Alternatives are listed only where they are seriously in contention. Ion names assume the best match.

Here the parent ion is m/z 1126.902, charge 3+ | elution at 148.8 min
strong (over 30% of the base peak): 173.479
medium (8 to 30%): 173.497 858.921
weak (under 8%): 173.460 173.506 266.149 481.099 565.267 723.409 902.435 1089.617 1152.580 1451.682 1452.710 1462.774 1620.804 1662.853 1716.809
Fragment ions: y10 at 1152.580, y13 at 1451.682, y16 at 1716.809, y16^2+ at 858.921, y17^2+ at 902.435, b14 at 1462.774, b16 at 1662.853
Match: LC[Carboxymethyl]PPTPGQVLLDAVLSPPAPSDPSFAQFQAEK (possible)
Observed mass: 3377.684 Da

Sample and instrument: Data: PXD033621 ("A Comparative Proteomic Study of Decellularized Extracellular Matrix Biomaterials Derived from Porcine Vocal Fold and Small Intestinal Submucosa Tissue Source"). Source organism: Sus scrofa. The sample: material: vocal fold; treatment: native (not decellularized). Enzyme used for proteolysis: trypsin. Measurements were performed with Orbitrap Fusion as the instrument.